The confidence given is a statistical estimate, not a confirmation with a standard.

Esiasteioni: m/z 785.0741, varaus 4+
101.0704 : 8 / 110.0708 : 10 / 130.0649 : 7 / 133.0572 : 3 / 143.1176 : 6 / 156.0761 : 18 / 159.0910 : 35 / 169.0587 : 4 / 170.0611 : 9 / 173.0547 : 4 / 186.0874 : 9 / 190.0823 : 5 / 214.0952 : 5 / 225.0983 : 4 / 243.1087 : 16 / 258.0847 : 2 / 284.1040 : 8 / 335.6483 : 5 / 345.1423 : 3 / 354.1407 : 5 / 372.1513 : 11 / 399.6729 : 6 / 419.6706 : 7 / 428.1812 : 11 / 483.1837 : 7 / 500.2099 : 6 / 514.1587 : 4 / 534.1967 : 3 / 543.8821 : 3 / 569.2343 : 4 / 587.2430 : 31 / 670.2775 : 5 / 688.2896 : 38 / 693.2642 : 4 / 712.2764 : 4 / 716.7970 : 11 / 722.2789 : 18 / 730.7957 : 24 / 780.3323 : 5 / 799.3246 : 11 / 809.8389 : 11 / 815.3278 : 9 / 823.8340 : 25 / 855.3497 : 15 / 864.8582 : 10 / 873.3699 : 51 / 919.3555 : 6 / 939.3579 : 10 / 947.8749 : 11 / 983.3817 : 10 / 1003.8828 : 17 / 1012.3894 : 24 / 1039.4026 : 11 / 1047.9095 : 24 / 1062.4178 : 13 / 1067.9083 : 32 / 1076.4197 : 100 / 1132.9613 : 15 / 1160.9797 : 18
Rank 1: WNDDVC(mmts)QRPYHWVC(mmts)EAGLGQTSQESH (near certain, 99%)
PTMs: methylthio (MMTS) blocking on C6 and methylthio (MMTS) blocking on C14
Molecular formula: C132H189N39O43S4
Calculated monoisotopic mass: 3136.2684 Da
Explained intensity: 80%
Cleavages seen: 13 of 25
Protein: C-type lectin domain family 10 member A (CLEC10A, Q8IUN9)
Position in protein: 291-316
Species: Homo sapiens
Stretches of unproven order: W1-H11, V13-C14, G19-Q20
Peak labels: 101.0704 = imm. Q, 110.0708 = imm. H, 156.0761 = y1, 159.0910 = imm. W, 186.0874 = int GQ, 225.0983 = y2-18, 243.1087 = y2, 284.1040 = b2-17, 345.1423 = int SQE, 354.1407 = y3-18, 372.1513 = y3, 399.6729 = y7-18^2+, 428.1812 = y8-18^2+, 483.1837 = y4-17, 500.2099 = y4, 514.1587 = b4-17, 569.2343 = y5-18, 587.2430 = y5, 670.2775 = y6-18, 688.2896 = y6, 722.2789 = b11-17^2+, 730.7957 = b11^2+, 799.3246 = y7-17, 815.3278 = b12-17^2+, 823.8340 = b12^2+, 864.8582 = b13-17^2+, 873.3699 = y8, 939.3579 = b14-17^2+, 947.8749 = b14^2+, 1003.8828 = b15-17^2+, 1012.3894 = b15^2+, 1039.4026 = b16-17^2+, 1047.9095 = b16^2+, 1067.9083 = b17-17^2+, 1076.4197 = b17^2+, 1132.9613 = b18^2+

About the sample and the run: The sample comes from Homo sapiens. Experimental condition: material: amniotic fluid. Proteolysis: trypsin. Mass spectrometer: Orbitrap Exploris 480.